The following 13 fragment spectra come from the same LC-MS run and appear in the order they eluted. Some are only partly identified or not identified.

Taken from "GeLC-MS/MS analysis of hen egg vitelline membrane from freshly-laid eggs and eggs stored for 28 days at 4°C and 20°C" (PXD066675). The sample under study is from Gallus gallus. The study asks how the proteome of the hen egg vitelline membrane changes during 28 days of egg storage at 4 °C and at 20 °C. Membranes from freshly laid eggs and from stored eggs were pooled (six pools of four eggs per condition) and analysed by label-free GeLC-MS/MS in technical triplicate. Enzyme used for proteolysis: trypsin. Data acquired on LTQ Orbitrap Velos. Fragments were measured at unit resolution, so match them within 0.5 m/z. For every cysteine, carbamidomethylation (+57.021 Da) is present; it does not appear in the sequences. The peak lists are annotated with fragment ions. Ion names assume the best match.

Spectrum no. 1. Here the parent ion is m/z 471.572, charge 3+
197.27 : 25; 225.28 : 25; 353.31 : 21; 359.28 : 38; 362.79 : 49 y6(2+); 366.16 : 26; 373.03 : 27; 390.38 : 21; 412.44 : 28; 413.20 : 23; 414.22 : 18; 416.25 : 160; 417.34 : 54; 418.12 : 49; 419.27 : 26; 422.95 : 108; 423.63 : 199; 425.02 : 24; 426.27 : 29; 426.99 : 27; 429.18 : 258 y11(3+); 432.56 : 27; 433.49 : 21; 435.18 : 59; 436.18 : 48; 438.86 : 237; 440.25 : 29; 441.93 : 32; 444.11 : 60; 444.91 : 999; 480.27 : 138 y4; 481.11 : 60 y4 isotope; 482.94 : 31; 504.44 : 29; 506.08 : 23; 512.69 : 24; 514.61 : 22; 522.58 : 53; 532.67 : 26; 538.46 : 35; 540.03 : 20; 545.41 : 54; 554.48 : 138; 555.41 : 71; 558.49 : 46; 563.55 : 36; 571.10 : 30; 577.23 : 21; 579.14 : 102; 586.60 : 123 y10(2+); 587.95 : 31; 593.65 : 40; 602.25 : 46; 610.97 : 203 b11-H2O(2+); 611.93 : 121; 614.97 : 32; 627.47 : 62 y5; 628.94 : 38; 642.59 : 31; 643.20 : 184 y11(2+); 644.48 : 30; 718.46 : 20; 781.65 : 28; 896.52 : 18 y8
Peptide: KLM[+15.9949]KDGPFGTM[+15.9949]R [90%]
Monoisotopic mass: 1411.6952 Da
Taxon: Gallus gallus

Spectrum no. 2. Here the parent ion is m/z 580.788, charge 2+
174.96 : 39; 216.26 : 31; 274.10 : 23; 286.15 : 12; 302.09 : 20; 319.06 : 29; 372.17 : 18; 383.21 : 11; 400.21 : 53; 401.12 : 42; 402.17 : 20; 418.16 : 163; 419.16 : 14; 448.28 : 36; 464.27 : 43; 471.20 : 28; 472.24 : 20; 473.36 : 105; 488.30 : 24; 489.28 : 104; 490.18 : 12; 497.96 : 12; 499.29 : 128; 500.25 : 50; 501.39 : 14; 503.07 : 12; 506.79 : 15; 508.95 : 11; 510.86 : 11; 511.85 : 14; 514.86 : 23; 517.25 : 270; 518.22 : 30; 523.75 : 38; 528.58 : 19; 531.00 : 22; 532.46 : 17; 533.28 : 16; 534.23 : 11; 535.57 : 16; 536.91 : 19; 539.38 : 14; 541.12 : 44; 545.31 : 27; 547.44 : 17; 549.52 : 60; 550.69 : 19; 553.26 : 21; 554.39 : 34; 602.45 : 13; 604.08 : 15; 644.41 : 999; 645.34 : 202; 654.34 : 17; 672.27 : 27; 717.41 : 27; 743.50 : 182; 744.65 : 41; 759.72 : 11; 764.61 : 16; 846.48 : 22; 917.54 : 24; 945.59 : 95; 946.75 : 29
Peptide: none found

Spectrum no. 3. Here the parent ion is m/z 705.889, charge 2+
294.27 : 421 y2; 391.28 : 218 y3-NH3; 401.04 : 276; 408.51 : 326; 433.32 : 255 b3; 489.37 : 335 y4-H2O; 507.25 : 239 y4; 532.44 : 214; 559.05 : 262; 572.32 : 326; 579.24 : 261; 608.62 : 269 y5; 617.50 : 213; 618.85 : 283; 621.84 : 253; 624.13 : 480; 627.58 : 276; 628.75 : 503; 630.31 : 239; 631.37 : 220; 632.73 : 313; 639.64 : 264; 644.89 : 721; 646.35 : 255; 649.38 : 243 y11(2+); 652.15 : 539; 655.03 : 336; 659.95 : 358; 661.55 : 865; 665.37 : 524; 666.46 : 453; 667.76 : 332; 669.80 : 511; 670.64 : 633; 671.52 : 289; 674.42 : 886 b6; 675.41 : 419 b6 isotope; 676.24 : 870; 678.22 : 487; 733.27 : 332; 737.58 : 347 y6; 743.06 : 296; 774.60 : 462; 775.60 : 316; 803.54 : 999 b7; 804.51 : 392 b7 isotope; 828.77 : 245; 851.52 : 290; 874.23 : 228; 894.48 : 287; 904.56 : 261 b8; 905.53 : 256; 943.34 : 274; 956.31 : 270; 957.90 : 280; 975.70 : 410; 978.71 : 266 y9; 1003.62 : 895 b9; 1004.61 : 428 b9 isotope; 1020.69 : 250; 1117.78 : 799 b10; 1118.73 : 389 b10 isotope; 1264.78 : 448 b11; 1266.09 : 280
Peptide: LYRAGLETVNFK [99%]
Monoisotopic mass: 1409.7667 Da
Taxon: Gallus gallus

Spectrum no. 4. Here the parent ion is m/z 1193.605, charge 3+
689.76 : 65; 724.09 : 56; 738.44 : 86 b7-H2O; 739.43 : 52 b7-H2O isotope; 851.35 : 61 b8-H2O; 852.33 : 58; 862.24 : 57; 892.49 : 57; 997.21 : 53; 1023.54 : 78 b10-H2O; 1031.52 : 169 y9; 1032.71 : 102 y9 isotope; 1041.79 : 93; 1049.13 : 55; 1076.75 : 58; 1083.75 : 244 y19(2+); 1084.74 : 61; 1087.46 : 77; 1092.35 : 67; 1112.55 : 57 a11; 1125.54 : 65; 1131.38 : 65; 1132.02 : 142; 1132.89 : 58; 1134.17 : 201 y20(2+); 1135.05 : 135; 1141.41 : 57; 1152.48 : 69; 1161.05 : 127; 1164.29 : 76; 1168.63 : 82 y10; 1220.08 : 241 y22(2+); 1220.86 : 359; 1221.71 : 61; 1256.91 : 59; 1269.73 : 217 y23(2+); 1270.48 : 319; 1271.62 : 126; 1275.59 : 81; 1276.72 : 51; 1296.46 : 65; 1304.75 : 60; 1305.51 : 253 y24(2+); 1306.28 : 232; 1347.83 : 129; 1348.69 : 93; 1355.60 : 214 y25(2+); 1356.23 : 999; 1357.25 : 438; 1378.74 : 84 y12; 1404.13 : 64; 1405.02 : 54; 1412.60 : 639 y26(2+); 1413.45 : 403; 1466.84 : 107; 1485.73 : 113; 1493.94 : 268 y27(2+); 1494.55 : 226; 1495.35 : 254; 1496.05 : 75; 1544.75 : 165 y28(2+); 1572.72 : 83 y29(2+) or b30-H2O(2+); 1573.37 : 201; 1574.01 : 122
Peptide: GEFTGTYITAVTATSNEIKESPLHGTQNTINKR [90%]
Monoisotopic mass: 3577.8013 Da
Taxon: Gallus gallus

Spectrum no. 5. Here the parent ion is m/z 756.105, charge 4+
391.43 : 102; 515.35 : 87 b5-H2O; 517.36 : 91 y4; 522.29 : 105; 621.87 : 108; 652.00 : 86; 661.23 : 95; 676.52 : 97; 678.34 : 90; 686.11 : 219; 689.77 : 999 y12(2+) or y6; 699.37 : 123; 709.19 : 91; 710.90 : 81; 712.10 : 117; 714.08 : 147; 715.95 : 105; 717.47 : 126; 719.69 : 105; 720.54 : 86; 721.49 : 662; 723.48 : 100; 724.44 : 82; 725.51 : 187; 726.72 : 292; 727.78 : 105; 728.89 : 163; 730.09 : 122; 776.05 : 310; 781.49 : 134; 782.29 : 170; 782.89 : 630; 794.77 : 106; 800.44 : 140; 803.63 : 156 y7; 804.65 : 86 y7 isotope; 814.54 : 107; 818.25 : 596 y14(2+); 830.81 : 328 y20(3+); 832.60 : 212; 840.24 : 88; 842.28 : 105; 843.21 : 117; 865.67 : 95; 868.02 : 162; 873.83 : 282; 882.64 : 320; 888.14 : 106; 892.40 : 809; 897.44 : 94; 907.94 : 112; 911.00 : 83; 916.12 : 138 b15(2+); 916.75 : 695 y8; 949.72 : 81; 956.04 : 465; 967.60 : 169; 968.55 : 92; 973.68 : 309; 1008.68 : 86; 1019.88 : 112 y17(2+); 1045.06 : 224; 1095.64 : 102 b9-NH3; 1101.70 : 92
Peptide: QFGAECKYQFQAWGECDLNTALKTR [99%]
Monoisotopic mass: 3020.3909 Da
Taxon: Gallus gallus

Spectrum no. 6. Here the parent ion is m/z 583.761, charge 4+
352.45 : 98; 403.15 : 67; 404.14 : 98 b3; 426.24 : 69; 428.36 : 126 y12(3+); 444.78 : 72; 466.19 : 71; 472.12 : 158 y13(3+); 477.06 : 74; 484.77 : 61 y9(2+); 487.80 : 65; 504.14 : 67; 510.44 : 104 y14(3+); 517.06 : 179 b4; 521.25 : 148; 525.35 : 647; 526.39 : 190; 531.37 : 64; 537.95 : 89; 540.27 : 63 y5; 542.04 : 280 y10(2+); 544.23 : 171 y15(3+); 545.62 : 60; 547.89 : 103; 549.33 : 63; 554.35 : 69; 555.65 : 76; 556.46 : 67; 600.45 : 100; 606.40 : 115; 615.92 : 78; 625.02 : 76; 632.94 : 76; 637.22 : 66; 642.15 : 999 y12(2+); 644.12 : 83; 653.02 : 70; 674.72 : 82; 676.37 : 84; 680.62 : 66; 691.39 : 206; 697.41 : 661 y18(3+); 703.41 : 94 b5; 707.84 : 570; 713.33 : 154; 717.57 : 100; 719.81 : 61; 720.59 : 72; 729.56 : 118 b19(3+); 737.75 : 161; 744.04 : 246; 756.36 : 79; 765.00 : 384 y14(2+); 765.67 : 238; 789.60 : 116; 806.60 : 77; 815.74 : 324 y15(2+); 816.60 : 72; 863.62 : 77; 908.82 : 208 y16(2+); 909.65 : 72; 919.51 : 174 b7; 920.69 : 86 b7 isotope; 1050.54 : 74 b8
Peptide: NECIWTDMLSNFGHSGHQAK [99%]
Monoisotopic mass: 2331.0161 Da
Taxon: Gallus gallus

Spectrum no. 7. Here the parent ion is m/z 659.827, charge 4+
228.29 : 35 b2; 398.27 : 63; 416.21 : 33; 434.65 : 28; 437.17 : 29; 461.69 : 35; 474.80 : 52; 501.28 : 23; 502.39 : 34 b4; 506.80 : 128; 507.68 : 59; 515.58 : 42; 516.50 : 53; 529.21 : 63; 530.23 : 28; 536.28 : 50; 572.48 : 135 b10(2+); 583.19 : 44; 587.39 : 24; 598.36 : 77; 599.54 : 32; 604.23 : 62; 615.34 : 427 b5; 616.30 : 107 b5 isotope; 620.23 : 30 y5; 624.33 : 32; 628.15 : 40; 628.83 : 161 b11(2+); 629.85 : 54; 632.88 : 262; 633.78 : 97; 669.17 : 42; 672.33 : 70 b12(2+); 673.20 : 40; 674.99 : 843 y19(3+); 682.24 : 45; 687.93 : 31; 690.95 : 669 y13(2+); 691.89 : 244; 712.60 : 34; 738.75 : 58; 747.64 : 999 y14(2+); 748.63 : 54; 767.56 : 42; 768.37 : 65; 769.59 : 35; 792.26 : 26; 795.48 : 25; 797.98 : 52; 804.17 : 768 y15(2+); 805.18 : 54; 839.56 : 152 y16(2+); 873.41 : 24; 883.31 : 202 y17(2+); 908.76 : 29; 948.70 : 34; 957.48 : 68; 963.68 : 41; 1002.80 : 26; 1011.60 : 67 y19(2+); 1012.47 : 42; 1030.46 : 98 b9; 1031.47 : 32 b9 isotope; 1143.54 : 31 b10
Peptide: NLCNIPCSALLSSDITASVNCAKK [90%]
Monoisotopic mass: 2635.2768 Da
Taxon: Gallus gallus

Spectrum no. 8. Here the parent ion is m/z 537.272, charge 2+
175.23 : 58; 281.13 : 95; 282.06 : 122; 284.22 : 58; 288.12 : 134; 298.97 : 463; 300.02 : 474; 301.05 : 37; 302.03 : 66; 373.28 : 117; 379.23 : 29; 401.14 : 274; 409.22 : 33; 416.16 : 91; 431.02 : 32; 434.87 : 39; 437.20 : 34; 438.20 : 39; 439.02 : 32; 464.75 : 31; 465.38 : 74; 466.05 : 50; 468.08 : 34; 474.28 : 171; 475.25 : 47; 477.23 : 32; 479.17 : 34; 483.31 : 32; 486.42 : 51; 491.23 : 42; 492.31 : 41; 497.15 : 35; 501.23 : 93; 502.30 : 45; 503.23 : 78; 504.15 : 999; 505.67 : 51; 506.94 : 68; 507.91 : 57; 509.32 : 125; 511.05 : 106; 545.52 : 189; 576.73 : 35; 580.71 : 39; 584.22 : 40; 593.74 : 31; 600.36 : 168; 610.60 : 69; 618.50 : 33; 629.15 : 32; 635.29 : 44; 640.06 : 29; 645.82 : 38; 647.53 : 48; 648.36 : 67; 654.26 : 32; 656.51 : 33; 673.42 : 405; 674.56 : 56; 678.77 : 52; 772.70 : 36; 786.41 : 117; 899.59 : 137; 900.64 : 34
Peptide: unknown

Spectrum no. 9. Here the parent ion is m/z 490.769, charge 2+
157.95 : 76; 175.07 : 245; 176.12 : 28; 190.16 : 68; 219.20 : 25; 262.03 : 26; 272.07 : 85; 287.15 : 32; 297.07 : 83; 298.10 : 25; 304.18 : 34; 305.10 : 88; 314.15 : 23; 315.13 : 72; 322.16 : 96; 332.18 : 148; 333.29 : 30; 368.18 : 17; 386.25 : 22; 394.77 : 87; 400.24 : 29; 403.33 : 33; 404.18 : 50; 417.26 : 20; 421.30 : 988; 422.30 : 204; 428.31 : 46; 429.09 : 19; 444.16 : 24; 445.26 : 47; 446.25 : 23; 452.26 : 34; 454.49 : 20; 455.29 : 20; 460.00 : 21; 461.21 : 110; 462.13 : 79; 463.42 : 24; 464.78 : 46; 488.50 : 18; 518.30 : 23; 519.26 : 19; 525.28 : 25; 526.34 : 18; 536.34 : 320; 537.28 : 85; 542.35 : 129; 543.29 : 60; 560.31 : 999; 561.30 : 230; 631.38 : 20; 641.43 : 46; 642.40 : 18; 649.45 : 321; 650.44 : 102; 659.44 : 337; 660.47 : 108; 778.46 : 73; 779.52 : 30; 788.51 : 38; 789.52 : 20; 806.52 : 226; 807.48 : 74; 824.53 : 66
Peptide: unknown

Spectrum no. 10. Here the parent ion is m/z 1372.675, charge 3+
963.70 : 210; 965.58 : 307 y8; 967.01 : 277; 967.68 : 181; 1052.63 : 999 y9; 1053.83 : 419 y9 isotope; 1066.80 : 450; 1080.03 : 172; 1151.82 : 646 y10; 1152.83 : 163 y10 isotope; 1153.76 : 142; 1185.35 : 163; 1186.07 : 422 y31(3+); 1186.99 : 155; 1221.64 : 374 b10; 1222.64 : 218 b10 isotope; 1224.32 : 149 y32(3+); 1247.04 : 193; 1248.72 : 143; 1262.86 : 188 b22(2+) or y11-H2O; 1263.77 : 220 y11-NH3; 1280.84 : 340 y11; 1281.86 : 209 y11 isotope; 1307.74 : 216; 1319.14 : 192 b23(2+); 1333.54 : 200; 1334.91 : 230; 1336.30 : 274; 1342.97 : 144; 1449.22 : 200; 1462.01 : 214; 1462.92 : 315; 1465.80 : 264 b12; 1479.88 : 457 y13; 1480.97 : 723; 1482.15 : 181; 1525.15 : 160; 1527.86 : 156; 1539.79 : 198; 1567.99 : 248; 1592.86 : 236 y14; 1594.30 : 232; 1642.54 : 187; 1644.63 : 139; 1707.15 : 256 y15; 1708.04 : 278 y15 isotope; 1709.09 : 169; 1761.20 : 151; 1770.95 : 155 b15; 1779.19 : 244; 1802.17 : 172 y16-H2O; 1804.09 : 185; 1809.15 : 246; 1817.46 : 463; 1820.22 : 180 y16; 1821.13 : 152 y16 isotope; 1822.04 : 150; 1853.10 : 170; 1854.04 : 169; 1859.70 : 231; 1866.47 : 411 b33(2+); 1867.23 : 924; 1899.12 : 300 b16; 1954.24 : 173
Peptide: LMSDDWSTERPFTGFQLGDILNIQAEVSTENHVPLR [90%]
Monoisotopic mass: 4115.0058 Da
Taxon: Gallus gallus

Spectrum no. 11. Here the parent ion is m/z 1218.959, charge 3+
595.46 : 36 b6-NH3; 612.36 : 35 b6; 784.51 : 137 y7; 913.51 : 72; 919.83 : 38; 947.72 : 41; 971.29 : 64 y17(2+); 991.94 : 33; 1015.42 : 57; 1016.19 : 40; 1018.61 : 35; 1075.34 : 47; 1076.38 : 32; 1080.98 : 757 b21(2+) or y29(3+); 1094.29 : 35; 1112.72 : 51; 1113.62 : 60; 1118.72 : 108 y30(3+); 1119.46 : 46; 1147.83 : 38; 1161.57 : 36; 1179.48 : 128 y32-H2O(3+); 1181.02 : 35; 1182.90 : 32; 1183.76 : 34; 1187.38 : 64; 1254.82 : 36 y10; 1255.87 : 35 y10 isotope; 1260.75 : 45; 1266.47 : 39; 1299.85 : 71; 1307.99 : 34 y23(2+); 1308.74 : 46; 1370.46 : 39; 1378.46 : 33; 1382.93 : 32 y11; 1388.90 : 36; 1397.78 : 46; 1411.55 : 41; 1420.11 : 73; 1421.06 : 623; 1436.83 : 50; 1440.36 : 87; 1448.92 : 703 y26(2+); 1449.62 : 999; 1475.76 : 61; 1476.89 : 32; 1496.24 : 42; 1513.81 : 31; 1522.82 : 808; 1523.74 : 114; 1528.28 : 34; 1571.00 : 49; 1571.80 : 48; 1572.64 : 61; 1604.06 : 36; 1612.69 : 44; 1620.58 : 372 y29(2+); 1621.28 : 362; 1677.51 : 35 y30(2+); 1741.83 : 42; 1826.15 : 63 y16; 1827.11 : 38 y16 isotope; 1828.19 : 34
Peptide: TSLNPVFGPQQVYGLIDGSVSIKCFYPPTTVNR [99%]
Monoisotopic mass: 3653.8552 Da
Taxon: Gallus gallus

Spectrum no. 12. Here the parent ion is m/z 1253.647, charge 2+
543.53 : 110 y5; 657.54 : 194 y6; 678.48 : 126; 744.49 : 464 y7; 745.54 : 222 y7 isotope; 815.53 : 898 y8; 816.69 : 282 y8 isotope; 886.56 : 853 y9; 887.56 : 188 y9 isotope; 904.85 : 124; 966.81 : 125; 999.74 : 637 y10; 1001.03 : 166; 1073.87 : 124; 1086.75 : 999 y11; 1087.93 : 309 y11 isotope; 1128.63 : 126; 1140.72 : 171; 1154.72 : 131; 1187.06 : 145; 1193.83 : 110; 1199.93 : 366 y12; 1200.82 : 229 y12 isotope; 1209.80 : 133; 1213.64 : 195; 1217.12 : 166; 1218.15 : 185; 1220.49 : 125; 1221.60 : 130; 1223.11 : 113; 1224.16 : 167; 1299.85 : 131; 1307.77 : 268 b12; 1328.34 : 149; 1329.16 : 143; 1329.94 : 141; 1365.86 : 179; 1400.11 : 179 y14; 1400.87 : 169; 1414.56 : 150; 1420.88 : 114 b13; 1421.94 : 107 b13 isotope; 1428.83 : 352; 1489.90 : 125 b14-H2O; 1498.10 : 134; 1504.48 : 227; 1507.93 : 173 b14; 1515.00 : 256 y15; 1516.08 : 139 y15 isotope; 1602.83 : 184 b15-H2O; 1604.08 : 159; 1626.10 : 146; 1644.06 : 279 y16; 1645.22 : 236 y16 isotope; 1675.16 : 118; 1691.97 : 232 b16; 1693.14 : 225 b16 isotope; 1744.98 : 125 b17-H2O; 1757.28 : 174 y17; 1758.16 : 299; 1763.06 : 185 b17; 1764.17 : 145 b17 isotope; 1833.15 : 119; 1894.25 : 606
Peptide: MM[+15.9949]ISTAVIEDAELSLAASNVGLVR [55%] or M[+15.9949]MISTAVIEDAELSLAASNVGLVR [45%]
The site of the modification is ambiguous.

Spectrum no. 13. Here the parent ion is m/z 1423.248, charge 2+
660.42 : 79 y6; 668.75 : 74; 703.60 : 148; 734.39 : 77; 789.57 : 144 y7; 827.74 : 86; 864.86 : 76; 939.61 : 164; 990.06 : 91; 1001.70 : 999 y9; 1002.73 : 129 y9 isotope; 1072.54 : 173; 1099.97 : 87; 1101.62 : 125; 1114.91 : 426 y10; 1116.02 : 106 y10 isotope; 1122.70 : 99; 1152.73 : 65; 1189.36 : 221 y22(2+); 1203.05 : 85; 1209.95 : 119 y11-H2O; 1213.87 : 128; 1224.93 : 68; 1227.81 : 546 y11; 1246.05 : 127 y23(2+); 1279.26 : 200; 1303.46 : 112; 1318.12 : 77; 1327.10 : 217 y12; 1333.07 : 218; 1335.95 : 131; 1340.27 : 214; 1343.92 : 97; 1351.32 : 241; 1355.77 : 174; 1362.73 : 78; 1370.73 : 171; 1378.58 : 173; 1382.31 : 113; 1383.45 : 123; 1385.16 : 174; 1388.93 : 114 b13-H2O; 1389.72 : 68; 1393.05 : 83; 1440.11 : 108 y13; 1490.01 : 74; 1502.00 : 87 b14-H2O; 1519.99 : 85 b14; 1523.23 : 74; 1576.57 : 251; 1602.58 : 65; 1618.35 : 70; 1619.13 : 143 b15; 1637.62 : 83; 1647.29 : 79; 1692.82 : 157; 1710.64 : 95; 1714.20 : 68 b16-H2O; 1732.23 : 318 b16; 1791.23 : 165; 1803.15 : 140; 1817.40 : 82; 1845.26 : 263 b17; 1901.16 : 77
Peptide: ILELPYASGDLSM[+15.9949]LVLLPDEVSGLER [90%]
Monoisotopic mass: 2844.4831 Da